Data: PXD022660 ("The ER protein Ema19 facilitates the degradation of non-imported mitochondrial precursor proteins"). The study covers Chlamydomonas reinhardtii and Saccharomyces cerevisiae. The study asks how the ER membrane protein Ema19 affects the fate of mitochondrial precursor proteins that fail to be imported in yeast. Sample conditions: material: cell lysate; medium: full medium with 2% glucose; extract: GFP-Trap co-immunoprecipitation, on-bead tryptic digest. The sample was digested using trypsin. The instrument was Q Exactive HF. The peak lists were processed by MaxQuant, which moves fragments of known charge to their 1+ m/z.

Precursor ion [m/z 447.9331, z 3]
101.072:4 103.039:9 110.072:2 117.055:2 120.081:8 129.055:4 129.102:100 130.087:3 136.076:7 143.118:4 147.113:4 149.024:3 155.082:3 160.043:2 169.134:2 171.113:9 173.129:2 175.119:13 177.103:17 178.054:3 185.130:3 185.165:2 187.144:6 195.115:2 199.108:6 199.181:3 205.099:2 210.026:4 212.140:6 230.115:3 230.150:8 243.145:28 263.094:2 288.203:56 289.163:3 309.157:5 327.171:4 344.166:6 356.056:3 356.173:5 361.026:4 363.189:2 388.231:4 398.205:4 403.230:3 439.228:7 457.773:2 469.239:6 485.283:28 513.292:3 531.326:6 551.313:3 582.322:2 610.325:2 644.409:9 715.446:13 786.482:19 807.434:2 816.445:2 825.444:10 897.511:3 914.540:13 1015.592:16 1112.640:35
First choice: TKPTQAAIKDLR
Confidence in the match: very strong
Modified residues: none; Monoisotopic mass: 1340.7776 Da; Precursor mass error: -0.1 ppm; Explained intensity: 39%; From protein: CTP synthase 2 (URA8, P38627); Taxon: Saccharomyces cerevisiae; Precursor neutral mass: 1340.777 Da; Residues whose order the peaks leave open: T1-K2
Interpreted peaks:
101.072 4 Imm-Q
103.039 9 unknown
110.072 2 unknown
117.055 2 unknown
120.081 8 unknown
129.055 4 unknown
129.102 100 unknown
130.087 3 unknown
136.076 7 unknown
143.118 4 unknown
147.113 4 unknown
149.024 3 unknown
155.082 3 unknown
160.043 2 unknown
169.134 2 unknown
171.113 9 unknown
173.129 2 unknown
175.119 13 y1
177.103 17 unknown
178.054 3 unknown
185.130 3 unknown
185.165 2 unknown
187.144 6 unknown
195.115 2 unknown
199.108 6 unknown
199.181 3 unknown
205.099 2 unknown
210.026 4 unknown
212.140 6 b2-H2O
230.115 3 unknown
230.150 8 b2
243.145 28 unknown
263.094 2 unknown
288.203 56 y2
289.163 3 unknown
309.157 5 unknown
327.171 4 unknown
344.166 6 unknown
356.056 3 unknown
356.173 5 unknown
361.026 4 unknown
363.189 2 unknown
388.231 4 unknown
398.205 4 PTQA internal
403.230 3 y3
439.228 7 unknown
457.773 2 y8^2
469.239 6 PTQAA internal
485.283 28 unknown
513.292 3 unknown
531.326 6 y4
551.313 3 unknown
582.322 2 PTQAAI internal
610.325 2 b6-NH3
644.409 9 y5
715.446 13 y6
786.482 19 y7
807.434 2 unknown
816.445 2 unknown
825.444 10 unknown
897.511 3 y8-NH3
914.540 13 y8
1015.592 16 y9
1112.640 35 y10